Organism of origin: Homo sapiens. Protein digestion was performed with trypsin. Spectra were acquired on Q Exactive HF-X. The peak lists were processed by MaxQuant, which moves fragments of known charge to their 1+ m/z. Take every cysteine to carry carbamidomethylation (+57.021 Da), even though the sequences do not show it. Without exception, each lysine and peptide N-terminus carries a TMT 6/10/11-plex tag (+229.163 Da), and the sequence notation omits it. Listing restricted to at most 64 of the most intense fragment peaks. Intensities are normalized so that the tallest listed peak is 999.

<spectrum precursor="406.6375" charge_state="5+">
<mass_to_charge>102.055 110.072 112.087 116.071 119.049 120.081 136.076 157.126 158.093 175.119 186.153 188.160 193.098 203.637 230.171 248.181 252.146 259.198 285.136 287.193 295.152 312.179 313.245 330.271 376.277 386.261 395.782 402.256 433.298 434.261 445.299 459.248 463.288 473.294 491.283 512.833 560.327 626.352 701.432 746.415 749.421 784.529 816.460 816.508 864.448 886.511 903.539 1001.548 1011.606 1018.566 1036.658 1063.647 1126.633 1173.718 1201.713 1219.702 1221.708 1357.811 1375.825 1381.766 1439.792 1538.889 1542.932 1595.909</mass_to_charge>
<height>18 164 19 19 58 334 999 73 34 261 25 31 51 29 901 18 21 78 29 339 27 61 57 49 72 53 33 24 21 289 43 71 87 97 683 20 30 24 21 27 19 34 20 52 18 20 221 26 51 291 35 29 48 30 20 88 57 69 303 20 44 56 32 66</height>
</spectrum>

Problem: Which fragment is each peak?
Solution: 175.119 -> y1, 312.179 -> y2, 459.248 -> y3, 816.508 -> y4, 903.539 -> y5, 1018.566 -> y6, 1375.825 -> y7, 1538.889 -> y8, 1595.909 -> y9, 287.193 -> b1, 434.261 -> b2, 491.283 -> b3, 1011.606 -> b5, 1126.633 -> b6, 158.093 -> y1-NH3, 295.152 -> y2-NH3, 886.511 -> y5-NH3, 1001.548 -> y6-NH3, 1357.811 -> y7-H2O, 259.198 -> a1, 463.288 -> a3, 285.136 -> FH internal, 445.299 -> SK internal, 473.294 -> KN(+0.98) internal, 560.327 -> KN(+0.98)S internal, 110.072 -> imm(H), 112.087 -> imm(R-NH3), 120.081 -> imm(F), 136.076 -> imm(Y), 230.171 -> intact tag

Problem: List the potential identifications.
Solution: GFGYKN(+0.98)SKFHR
Posterior probability: 99%

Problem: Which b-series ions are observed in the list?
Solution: b1, b2, b3, b5 and b6.

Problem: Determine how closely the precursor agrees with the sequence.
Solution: theoretical_mz=406.6375; error=-0.1 ppm.